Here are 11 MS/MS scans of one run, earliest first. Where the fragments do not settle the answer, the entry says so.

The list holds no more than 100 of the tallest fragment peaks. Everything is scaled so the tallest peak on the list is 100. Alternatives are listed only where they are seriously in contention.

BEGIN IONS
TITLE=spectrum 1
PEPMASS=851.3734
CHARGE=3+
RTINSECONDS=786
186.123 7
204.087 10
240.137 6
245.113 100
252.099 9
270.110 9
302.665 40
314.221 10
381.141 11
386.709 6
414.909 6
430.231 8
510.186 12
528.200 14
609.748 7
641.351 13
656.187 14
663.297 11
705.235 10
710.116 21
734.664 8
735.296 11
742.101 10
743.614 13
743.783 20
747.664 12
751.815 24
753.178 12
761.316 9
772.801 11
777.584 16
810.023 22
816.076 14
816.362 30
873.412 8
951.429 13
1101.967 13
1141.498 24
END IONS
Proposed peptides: unassigned

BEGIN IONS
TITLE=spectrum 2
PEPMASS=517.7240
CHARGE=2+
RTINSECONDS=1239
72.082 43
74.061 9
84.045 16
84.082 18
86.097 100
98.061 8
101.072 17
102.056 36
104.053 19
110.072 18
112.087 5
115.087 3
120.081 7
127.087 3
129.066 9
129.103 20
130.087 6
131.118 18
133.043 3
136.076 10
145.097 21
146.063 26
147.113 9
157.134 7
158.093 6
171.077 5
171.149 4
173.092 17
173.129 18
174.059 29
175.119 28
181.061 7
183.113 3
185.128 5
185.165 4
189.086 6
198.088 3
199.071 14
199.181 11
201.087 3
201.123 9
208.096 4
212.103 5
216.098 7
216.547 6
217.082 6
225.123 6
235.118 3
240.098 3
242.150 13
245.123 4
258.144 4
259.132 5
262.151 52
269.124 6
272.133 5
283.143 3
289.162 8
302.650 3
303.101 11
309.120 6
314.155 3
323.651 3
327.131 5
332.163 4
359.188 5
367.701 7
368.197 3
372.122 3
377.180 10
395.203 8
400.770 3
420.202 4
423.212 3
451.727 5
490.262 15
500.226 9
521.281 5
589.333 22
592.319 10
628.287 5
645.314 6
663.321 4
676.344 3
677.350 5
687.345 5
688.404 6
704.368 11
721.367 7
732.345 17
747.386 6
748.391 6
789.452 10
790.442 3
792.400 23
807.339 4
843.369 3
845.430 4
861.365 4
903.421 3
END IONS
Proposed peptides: no peptide assigned
A peptide near this m/z would explain some peaks: KEHPNGVTVVLDSR/3 at m/z 517.61, with y1 175.12, b2 258.14, y2 262.15, y3 377.18, b3 395.20, y4 490.26, y5 589.33, b6 663.32

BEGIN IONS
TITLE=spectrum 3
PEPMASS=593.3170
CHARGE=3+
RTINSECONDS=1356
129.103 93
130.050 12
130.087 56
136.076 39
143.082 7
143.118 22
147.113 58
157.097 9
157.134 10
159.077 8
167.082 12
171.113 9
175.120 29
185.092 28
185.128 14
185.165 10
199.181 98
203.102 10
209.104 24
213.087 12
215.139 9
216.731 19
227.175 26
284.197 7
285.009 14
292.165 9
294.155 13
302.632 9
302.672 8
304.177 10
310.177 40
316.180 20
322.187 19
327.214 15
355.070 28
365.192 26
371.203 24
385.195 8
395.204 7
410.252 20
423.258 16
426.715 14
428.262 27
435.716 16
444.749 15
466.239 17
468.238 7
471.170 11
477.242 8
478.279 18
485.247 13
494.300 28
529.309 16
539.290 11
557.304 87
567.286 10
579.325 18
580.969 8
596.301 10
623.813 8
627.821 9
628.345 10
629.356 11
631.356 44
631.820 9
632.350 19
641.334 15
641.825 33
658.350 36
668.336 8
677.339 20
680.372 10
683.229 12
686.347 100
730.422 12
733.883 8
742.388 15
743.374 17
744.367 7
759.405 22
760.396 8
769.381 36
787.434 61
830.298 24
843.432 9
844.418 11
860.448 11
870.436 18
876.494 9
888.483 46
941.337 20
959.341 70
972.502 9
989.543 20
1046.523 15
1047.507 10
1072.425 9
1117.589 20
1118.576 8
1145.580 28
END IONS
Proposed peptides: unidentified

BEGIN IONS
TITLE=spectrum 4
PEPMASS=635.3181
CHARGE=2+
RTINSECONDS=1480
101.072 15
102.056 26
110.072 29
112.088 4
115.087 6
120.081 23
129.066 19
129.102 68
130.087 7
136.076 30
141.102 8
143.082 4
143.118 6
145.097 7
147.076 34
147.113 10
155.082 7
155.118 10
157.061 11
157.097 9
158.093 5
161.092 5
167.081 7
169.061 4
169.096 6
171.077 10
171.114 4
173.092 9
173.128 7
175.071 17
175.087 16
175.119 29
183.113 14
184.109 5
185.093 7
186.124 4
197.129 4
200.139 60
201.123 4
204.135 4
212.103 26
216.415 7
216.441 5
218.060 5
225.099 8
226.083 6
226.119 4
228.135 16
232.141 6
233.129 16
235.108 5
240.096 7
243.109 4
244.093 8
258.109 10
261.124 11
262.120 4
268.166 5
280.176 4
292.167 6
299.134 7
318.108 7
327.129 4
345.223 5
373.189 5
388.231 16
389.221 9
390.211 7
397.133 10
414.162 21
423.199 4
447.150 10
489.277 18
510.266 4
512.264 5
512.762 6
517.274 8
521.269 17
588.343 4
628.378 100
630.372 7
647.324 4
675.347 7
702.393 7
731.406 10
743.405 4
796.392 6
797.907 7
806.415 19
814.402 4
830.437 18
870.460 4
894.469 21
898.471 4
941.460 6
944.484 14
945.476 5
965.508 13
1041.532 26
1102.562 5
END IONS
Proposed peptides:
* KAEALC(cam)SSFTR: 0.45
* other: 0.55
Peaks accounted for:
200.14: b2
175.12: y1
102.06: immonium E
120.08: immonium F
183.11: b2-17
941.46: y8
158.09: y1-17
112.09: immonium R-17
510.27: y4

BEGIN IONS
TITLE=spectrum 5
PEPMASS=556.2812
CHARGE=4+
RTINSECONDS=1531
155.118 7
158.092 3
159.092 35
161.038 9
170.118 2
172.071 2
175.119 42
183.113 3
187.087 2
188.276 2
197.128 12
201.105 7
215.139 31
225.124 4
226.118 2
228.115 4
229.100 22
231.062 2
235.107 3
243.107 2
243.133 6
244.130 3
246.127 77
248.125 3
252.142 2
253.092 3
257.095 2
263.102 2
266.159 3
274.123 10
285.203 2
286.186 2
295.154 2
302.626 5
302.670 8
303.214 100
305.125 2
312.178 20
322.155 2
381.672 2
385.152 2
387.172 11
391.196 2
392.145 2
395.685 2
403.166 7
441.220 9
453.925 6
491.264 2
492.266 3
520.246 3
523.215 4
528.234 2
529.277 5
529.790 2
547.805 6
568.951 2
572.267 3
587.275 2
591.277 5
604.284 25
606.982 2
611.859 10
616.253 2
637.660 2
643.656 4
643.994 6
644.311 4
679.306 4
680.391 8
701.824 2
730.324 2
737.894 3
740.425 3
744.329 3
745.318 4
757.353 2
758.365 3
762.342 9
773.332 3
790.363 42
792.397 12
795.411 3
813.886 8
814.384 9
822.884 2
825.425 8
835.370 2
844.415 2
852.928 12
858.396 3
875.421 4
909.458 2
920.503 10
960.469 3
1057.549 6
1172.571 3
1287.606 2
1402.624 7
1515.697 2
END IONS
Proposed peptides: no reliable match
A peptide near this m/z would explain some peaks: KDFEANGIWYEHR/3 at m/z 555.60, with y1 175.12, b2 244.13, y2 312.18, b3 391.20, y3 441.22, b5 591.28, y4 604.28, b7 762.34, y5 790.36, b8 875.42, y7 960.47

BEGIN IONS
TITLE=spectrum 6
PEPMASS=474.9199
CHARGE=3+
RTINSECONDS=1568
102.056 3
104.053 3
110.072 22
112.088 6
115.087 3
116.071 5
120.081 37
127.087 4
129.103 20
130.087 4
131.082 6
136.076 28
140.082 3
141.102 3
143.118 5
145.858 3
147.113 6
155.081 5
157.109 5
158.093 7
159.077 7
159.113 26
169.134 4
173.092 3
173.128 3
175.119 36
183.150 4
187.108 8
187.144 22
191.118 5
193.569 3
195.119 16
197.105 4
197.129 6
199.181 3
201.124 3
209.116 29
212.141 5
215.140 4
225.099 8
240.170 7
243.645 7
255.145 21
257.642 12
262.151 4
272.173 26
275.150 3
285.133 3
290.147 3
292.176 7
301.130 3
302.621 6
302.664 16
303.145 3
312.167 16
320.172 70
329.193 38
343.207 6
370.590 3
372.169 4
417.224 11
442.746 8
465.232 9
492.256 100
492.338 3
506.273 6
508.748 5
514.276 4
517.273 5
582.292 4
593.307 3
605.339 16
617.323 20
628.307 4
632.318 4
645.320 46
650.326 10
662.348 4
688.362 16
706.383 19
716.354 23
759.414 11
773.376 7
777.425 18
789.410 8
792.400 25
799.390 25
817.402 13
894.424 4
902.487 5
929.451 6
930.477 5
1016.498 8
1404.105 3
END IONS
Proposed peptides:
* SVDKVMLGSYAPR: 0.90
Calculated monoisotopic mass: 1421.7337 Da
Protein: Rho gdp dissociation inhibitor (EmuJ_001152900, A0A068YG11)
Species: Echinococcus multilocularis
Peaks accounted for:
175.12: y1
136.08: immonium Y
272.17: y2
159.11: a2
255.15: y2-17
650.33: y6
187.11: b2
158.09: y1-17
506.27: y4
343.21: y3
112.09: immonium R-17
157.11: y1-18
632.32: y6-18
593.31: y5
104.05: immonium M
Looks chimeric with: RYPPMATIYGPR/3 at m/z 474.58, with b2 320.17, y3 329.19, b3 417.22, y4 492.26, b4 514.28, y5 605.34, b5 645.32, b6 716.35, y7 777.43, b7 817.40

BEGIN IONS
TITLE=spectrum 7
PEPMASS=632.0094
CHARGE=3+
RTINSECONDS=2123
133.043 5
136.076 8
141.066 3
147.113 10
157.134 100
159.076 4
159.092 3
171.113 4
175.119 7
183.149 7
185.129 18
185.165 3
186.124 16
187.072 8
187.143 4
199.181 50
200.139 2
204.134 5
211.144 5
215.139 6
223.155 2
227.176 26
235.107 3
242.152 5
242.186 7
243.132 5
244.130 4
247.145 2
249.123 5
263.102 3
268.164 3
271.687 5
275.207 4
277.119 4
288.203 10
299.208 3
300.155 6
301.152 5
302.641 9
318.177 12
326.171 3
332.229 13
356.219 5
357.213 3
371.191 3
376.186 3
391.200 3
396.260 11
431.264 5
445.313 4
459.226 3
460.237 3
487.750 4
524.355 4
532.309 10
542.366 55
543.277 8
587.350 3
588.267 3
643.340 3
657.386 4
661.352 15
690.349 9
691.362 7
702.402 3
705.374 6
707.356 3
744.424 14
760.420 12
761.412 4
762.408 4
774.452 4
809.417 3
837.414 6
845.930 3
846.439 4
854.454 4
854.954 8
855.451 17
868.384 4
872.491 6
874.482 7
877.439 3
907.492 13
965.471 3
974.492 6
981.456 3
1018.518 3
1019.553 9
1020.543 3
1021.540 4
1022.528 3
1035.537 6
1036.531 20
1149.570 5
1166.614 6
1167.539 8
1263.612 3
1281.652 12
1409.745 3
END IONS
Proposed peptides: no peptide assigned

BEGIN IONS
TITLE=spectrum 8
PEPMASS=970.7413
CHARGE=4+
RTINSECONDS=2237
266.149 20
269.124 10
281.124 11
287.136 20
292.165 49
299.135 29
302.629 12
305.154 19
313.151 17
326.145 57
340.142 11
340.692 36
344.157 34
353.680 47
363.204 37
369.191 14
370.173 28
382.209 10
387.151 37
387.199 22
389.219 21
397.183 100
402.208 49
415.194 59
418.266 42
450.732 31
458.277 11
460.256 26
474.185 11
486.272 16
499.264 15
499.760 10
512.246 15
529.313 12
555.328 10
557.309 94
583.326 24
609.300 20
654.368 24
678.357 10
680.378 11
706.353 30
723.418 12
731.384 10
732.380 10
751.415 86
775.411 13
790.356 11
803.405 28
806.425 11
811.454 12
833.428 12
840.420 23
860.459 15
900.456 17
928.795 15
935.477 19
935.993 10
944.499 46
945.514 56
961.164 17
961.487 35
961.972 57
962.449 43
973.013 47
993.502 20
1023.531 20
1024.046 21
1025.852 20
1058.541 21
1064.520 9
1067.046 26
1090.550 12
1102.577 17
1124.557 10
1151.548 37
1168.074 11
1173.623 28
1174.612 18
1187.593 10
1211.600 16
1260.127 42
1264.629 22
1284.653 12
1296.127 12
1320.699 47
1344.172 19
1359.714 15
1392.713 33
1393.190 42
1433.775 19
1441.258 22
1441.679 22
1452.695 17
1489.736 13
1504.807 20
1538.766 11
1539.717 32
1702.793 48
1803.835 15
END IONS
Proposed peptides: unidentified

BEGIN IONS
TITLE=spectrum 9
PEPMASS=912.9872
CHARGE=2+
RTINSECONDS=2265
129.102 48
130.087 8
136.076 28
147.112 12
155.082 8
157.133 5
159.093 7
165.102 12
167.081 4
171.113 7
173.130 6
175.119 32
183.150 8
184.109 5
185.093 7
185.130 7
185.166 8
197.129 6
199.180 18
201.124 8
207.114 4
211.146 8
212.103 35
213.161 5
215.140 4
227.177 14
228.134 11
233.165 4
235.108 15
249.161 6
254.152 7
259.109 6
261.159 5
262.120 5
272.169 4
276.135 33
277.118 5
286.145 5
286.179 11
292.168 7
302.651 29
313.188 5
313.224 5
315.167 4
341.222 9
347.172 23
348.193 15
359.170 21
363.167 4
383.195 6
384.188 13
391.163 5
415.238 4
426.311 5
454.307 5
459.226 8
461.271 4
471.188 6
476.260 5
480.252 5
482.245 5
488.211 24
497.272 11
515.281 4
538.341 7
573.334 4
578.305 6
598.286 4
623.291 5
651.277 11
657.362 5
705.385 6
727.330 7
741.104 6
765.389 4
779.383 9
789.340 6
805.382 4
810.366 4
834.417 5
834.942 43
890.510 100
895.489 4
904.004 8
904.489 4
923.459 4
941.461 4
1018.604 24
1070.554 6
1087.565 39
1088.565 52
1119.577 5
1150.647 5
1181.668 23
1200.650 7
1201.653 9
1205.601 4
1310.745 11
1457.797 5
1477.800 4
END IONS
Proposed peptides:
* GVPNFEYKPGSLTFLR: 0.90
Calculated monoisotopic mass: 1823.9570 Da
Protein: Ubiquitin fusion degradation protein 1 (EmuJ_000786200, A0A068Y658)
Species: Echinococcus multilocularis
Peaks accounted for:
890.51: y8
129.10: a2
834.94: y14^2+
175.12: y1
136.08: immonium Y
488.21: int PNFE
1018.60: y9
1181.67: y10
359.17: int PNF
651.28: int PNFEY
459.23: b8-18^2+
254.15: b3
391.16: int NFE

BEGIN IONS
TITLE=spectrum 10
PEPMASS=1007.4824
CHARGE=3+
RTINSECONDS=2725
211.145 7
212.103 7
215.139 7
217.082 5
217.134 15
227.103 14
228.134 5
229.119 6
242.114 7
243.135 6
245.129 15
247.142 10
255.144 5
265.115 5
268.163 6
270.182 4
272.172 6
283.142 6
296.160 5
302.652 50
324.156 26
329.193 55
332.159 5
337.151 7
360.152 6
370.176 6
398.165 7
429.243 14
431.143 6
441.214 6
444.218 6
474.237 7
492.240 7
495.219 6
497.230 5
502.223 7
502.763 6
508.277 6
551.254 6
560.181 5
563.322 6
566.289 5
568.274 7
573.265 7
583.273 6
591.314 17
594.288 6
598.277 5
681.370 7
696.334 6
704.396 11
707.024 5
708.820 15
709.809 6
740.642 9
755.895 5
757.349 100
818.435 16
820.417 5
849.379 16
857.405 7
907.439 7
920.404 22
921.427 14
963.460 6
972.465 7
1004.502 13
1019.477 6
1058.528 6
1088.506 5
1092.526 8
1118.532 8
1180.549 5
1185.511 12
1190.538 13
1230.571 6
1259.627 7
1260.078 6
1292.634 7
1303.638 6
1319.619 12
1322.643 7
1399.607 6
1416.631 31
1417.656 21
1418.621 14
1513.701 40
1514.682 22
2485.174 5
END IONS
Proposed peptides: unassigned

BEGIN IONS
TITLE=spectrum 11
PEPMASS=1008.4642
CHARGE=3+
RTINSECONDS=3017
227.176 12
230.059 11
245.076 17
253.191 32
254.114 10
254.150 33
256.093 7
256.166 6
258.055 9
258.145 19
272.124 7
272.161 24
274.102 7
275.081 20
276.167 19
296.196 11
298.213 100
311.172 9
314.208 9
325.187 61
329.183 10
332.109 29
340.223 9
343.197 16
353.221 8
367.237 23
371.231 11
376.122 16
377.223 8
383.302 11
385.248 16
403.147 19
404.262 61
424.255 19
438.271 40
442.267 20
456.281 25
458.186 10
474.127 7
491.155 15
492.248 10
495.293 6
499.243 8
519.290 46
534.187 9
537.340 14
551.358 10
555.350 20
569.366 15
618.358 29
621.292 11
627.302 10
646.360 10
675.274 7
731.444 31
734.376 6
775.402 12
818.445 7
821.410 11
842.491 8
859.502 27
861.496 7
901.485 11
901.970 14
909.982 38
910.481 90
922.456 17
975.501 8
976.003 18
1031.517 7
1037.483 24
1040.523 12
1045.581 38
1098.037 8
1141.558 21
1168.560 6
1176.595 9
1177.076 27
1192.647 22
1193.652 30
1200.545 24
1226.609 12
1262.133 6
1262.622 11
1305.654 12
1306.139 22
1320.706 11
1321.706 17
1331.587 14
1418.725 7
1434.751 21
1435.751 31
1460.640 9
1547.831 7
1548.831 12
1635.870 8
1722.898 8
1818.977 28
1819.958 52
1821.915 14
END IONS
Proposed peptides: unidentified
A peptide near this m/z would explain some peaks: LALLSAVASDEMPSSLNQFWQLVDKTR/3 at m/z 1007.19, with y2 276.17, b3 298.21, y3 404.26, y4 519.29, b6 569.37, y5 618.36, y6 731.44, y7 859.50, y8 1045.58, y9 1192.65, y10 1320.71, y11 1434.75, y12 1547.83

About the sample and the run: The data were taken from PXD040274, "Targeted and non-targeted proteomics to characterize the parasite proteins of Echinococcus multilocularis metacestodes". In terms of species, the sample is from Echinococcus multilocularis. Conditions of this sample: material: metacestode vesicle tissue; method: nanoLC C18, Q Exactive, data-dependent label-free. The digesting enzyme was trypsin. Ion dissociation was performed by HCD.